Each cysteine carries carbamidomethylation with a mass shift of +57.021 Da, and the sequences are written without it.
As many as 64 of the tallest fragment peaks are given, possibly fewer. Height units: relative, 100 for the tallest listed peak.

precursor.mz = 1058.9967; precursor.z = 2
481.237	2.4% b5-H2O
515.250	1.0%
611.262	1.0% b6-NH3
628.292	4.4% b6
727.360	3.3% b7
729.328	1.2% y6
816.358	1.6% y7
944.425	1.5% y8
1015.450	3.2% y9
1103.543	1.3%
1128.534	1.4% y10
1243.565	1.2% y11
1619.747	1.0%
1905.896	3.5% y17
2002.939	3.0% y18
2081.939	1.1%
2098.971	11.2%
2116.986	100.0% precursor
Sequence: NPSTVEVFDLAQSNSEHSR (prob. 0.99)
Elemental formula: C88H137N27O34
Theoretical neutral mass: 2115.9821 Da
Matched intensity: 89%
Backbone bonds with an ion: 10 of 18
Species: Mus musculus
Measured neutral mass: 2115.979 Da
Residues the ladder does not order: S3-E6, N14-R19

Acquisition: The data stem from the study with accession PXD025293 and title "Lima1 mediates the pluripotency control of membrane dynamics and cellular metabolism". Taxonomy: Mus musculus. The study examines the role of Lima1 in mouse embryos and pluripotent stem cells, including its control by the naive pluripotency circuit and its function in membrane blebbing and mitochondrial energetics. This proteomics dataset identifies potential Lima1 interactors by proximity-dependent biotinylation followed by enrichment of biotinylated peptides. Recorded for this sample: treatment: proximity-dependent biotinylation of Lima1 interactors; extract: anti-biotin antibody enrichment of biotinylated peptides. The digesting enzyme was trypsin. MS instrument: timsTOF Pro. Fragment m/z values are singly charged equivalents where a charge could be assigned, and as recorded otherwise.